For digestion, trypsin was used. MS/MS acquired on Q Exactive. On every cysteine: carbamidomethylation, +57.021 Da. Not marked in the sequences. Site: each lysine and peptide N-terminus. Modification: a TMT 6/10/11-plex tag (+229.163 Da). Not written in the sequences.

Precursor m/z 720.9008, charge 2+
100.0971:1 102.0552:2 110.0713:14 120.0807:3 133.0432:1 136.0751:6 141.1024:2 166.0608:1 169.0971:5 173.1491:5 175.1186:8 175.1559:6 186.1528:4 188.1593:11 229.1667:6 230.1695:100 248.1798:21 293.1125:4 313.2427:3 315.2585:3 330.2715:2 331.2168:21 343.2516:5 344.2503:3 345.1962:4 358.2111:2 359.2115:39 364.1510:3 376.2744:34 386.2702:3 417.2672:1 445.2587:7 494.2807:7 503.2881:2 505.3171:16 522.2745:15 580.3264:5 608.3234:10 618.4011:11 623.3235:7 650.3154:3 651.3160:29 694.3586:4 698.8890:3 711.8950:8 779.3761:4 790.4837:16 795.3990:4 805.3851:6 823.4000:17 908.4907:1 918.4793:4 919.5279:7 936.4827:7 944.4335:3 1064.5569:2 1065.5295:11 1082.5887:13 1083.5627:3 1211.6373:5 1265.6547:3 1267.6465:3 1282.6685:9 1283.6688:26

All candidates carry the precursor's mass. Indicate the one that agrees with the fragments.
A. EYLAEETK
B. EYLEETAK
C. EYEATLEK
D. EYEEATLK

Option C: EYEATLEK. The b and y ions that match come to 6 for A, 6 for B, 12 for C and 8 for D.

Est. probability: 0.99
Peak annotations:
* 102.0552 = Imm-E
* 136.0751 = Imm-Y
* 230.1695 = tag ion
* 293.1125 = int YE
* 331.2168 = a1+
* 359.2115 = b1+
* 364.1510 = int YEA
* 376.2744 = y1+
* 494.2807 = a2+
* 505.3171 = y2+
* 522.2745 = b2+
* 618.4011 = y3+
* 623.3235 = a3+
* 651.3160 = b3+
* 711.8950 = precursor-H2O++
* 790.4837 = y5+
* 805.3851 = b5-H2O+
* 823.4000 = b5+
* 908.4907 = a6+
* 918.4793 = b6-H2O+
* 919.5279 = y6+
* 936.4827 = b6+
* 1065.5295 = b7+
* 1082.5887 = y7+